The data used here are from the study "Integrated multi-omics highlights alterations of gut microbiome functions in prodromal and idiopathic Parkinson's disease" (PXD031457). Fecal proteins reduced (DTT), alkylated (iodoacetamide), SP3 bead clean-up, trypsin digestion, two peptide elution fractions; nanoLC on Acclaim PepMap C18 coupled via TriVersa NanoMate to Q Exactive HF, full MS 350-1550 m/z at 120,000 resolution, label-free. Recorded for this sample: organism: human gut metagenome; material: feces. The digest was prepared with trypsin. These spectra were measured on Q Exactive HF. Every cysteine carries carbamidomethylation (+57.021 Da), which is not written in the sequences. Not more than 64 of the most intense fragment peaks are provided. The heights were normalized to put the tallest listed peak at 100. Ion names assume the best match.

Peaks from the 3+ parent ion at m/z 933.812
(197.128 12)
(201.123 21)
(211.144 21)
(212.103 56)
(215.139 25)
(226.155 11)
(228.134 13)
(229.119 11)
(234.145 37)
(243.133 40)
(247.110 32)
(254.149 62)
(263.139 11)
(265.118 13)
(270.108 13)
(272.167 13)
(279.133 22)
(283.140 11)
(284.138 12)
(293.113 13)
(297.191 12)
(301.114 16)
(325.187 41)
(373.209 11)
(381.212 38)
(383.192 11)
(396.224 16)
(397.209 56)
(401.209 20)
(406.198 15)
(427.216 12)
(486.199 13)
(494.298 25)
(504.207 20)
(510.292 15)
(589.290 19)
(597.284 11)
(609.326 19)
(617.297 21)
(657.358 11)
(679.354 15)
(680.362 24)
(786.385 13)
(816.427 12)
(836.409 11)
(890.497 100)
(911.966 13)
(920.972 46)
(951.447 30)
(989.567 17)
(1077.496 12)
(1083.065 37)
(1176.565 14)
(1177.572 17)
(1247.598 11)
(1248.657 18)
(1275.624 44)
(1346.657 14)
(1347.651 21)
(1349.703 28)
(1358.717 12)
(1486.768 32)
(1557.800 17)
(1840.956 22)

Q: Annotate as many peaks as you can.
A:
- y(2) +SK, 234.15
- y(3) +F, 381.21
- y(4) +L, 494.30
- y(5) +D, 609.33
- y(6) +A, 680.36
- y(8) +PL, 890.50
- y(9) +V, 989.57
- y(11) +CV, 1248.66
- y(12) +T, 1349.70
- y(13) +H, 1486.77
- y(14) +A, 1557.80
- y(16) +PW, 1840.96
- y(16) 2+, 920.97
- y(19) 2+ +PNL, 1083.07
- b(4), 401.21
- y(16)-H2O 2+, 911.97
- b(3)-H2O, 254.15
- b(4)-H2O, 383.19
- b(6)-H2O, 617.30
- a(4), 373.21
- internal VP, 197.13
- internal DL-CO, 201.12
- internal LP, 211.14
- internal PN, 212.10
- internal TI, 215.14
- internal NL, 228.13
- internal DL, 229.12
- internal IE, 243.13
- internal EY-CO, 265.12
- internal APN, 283.14
- internal PW, 284.14
- internal EY, 293.11
- internal PNL, 325.19
- internal APNL, 396.22
- internal PLAD, 397.21
- internal IEY, 406.20
- internal PLADL, 510.29
- internal PLADLF, 657.36
- internal PNLPWA, 679.35

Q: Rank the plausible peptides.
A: GTIEYAPNLPWAHTCVVPLADLFSK
Certainty: 99%
Could also be: n/a

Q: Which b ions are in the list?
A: b4.

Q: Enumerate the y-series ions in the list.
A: y2, y3, y4, y5, y6, y8, y9, y11, y12, y13, y14, y16 and y19.